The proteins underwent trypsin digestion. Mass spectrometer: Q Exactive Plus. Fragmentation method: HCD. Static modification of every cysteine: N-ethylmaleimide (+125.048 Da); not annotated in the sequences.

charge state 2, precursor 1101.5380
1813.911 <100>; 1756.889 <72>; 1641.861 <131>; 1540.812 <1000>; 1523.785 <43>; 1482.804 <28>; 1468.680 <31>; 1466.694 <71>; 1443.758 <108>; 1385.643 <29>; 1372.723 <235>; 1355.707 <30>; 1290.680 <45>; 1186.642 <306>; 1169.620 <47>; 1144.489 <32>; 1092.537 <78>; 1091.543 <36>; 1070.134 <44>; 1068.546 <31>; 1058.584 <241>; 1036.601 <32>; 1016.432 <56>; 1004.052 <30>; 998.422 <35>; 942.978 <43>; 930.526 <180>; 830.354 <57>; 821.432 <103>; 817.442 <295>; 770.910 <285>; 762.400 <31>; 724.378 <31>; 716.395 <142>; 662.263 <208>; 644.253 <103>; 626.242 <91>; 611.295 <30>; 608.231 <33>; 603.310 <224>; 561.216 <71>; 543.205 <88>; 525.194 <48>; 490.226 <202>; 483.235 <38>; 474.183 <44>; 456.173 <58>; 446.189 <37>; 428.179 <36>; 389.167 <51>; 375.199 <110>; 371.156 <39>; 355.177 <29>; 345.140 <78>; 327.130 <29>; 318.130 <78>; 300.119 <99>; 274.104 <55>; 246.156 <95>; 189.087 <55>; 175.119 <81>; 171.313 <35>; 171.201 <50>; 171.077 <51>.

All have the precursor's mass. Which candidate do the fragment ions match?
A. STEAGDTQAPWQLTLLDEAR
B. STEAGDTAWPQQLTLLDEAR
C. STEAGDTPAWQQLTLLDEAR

Option C, STEAGDTPAWQQLTLLDEAR.

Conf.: very high
Fragment ions: b2-H2O 171.077 | y1 175.119 | b2 189.087 | y2 246.156 | int GDT 274.104 | b3-H2O 300.119 | b3 318.130 | int AGDT 345.140 | int PAW 355.177 | b4-H2O 371.156 | y3 375.199 | b4 389.167 | b5-H2O 428.179 | b5 446.189 | int PAWQ 483.235 | y4 490.226 | b6-H2O 543.205 | b6 561.216 | y5 603.310 | int PAWQQ 611.295 | b7-H2O 644.253 | b7 662.263 | y6 716.395 | int PAWQQL 724.378 | y13-NH3++ 762.400 | y13++ 770.910 | y7 817.442 | y14++ 821.432 | b9 830.354 | y8 930.526 | y17++ 942.978 | b10-H2O 998.422 | b10 1016.432 | y9 1058.584 | prec-H2O++ 1092.537 | b11 1144.489 | y10-NH3 1169.620 | y10 1186.642 | y11-NH3 1355.707 | y11 1372.723 | b13 1385.643 | y12 1443.758 | b14-H2O 1468.680 | y13-NH3 1523.785 | y13 1540.812 | y14 1641.861 | y15 1756.889 | y16 1813.911